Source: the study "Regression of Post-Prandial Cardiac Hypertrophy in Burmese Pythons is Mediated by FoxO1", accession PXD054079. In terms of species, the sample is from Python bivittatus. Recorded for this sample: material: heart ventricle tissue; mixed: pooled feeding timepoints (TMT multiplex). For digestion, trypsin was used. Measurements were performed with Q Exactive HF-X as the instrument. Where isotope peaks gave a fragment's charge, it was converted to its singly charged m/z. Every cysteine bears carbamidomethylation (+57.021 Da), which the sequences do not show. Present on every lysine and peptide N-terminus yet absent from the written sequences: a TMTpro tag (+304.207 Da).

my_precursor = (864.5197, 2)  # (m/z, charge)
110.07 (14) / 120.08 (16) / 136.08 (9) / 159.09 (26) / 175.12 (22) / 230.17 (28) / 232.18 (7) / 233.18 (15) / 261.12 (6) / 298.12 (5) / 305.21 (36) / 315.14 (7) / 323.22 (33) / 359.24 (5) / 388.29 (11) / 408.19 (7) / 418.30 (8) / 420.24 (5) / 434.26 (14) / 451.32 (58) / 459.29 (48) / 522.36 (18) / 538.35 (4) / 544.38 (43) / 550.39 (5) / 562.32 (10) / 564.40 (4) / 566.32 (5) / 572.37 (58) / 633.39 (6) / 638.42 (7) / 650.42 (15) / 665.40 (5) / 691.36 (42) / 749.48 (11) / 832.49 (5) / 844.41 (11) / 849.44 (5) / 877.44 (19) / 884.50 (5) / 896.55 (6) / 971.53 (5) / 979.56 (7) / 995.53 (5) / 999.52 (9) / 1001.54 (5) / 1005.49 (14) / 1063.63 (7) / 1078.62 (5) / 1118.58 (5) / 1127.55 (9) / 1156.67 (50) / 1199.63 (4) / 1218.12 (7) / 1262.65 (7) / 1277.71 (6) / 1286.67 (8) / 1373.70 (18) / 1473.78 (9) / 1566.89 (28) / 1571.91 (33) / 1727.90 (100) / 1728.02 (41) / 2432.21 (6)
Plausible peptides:
- PGIPYFVQAK - 99%
PTMs: only the fixed ones | Molecular formula: C71[13C]14H132N14[15N]4O19 | Calculated mass: 1727.0267 Da | Precursor mass error: -1.1 ppm | Explained intensity: 42% | Backbone bonds with an ion: 7 of 9 | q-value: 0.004 | Source protein: Alpha-2-macroglobulin-like (LOC103049361, A0A9F5IN91) | Protein's organism: Python bivittatus | Precursor neutral mass: 1727.025 Da
Matched peaks: {"y1": 451.32, "y2": 522.36, "y3": 650.42, "y4": 749.48, "y5": 896.55, "y7": 1156.67, "b2": 459.29, "b3": 572.37, "b5": 832.49, "b6": 979.56, "b7": 1078.62, "b9": 1277.71, "y3-NH3": 633.39, "a3": 544.38, "parent": 1728.02, "internal PYF": 408.19, "imm F": 120.08, "imm Y": 136.08, "cleaved tag": 305.21}